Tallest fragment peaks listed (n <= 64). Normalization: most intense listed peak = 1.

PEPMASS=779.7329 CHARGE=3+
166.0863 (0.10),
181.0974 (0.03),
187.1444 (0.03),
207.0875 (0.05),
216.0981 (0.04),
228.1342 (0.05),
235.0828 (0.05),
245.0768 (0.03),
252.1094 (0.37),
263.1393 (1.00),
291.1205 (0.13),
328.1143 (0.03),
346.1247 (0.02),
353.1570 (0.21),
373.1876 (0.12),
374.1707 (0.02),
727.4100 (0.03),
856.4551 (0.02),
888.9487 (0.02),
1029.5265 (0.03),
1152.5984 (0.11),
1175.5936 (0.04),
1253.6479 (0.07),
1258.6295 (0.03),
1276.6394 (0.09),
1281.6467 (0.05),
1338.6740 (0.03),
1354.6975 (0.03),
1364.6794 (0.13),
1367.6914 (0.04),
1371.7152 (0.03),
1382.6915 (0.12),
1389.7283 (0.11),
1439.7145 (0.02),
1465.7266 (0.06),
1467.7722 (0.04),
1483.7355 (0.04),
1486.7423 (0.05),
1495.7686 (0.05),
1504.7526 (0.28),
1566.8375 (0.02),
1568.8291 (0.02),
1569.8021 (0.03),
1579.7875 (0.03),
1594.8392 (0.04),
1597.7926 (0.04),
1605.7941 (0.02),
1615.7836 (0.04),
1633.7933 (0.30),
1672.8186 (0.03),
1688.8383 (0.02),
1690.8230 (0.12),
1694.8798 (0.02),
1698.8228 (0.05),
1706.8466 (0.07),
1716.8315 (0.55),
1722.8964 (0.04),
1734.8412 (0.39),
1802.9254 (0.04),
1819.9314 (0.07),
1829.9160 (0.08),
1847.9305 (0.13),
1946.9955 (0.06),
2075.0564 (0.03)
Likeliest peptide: HNTPAQEIRGATIDETIVQPF
Chance of being right: 0.99
Modified residues: none | Elemental formula: C102H161N29O34 | Monoisotopic mass: 2336.1761 Da | Precursor error: +0.3 ppm | Intensity explained: 74% | Cleavages seen: 12 of 20 | From protein: Probable pyruvate dehydrogenase E1 component subunit alpha, mitochondrial (pdha-1, P52899) | Position in protein: 364-384 | Precursor neutral mass: 2336.177 Da
Assignments:
263.14 → y2
1716.83 → b16-H2O
1734.84 → b16
252.11 → b2
1633.79 → b15
1504.75 → b14
353.16 → b3
1847.93 → b17
373.19 → y3-H2O
1389.73 → b13
166.09 → y1
1276.64 → b12
1829.92 → b17-H2O
1819.93 → a17
1706.85 → a16
1947.00 → b18
235.08 → b2-NH3
1486.74 → b14-H2O
228.13 → int VQ
1175.59 → b11
216.10 → int NT
1615.78 → b15-H2O
1258.63 → b12-H2O
328.11 → int DET-H2O
1029.53 → b9-H2O
245.08 → int DE
1371.72 → b13-H2O
2075.06 → b19
374.17 → y3-NH3
1605.79 → a15
346.12 → int DET

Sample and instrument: Organism(s): Caenorhabditis elegans. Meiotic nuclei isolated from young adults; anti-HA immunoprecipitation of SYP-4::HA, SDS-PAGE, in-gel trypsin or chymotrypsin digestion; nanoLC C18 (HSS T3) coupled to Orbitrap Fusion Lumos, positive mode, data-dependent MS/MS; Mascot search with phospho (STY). Conditions of this sample: strain: syp-4::ha(ie29); gfp::cosa-1(meIs8); genotype: HA-tagged SYP-4, GFP-tagged COSA-1; material: meiotic nuclei from germline; time: young adult (48 hours after L1); medium: peptone-enriched nematode growth medium with E. coli OP50; treatment: bait: anti-HA antibody (SYP-4::HA); extract: anti-HA immunoprecipitation, in-gel digestion. Digestion was done with chymotrypsin.